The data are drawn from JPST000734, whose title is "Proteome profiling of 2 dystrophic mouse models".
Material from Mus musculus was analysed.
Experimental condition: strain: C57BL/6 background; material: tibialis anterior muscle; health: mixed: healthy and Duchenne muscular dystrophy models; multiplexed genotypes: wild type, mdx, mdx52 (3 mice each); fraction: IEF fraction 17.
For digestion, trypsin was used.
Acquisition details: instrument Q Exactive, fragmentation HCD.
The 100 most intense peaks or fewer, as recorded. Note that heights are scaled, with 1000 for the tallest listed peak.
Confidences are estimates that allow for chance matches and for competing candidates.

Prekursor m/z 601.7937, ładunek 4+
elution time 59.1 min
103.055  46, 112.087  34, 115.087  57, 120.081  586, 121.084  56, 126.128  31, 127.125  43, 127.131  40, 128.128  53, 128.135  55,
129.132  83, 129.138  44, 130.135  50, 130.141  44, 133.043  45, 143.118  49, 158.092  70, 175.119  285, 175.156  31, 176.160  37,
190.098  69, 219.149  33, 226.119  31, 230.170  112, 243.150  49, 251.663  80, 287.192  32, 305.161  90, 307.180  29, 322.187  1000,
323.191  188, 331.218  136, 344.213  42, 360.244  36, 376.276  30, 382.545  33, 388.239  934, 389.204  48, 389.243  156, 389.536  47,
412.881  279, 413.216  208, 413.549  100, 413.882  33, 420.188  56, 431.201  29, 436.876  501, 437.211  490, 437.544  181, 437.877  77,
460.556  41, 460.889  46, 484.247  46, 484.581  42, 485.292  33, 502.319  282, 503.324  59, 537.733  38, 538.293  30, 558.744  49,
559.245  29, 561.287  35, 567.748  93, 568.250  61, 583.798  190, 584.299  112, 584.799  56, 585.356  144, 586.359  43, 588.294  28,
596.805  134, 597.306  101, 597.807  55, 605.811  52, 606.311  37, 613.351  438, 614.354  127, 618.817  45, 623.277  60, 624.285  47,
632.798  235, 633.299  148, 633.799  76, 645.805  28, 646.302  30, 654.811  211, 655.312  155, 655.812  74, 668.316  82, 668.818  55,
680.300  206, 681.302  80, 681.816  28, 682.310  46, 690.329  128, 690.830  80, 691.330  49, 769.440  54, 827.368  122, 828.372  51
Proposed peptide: (+229.16)-TGPQVGLC(+57.02)LDAVVFGGEDFR and a calcium ion in place of two protons (+37.947 Da), position not fixed by the fragments
Confidence: fairly high, 90%
Runners-up: -
Protein match: Citramalyl-CoA lyase, mitochondrial (Clybl, Q8R4N0) | Protein positions: 187-206 | Organism: Mus musculus | Precursor neutral mass: 2403.146 Da
Marked peaks: 112.087: imm R-NH3, 120.081: imm F, 121.084: imm F iso1, 126.128: reporter ion, 127.125: reporter ion, 127.131: reporter ion, 128.128: reporter ion, 128.135: reporter ion, 129.132: reporter ion, 129.138: reporter ion, 130.135: reporter ion, 130.141: reporter ion, 133.043: imm C(cam), 158.092: y1-NH3, 175.119: y1, 226.119: PQ internal, 230.170: cleaved tag, 305.161: y2-NH3, 322.187: y2, 323.191: y2 iso1, 331.218: b1, 360.244: a2, 388.239: b2, 389.243: b2 iso1, 420.188: y3-NH3, 485.292: b3, 585.356: a4, 586.359: a4 iso1, 613.351: b4, 614.354: b4 iso1, 623.277: y5, 624.285: y5 iso1, 680.300: y6, 681.302: y6 iso1, 682.310: y6 iso2, 769.440: b6, 827.368: y7, 828.372: y7 iso1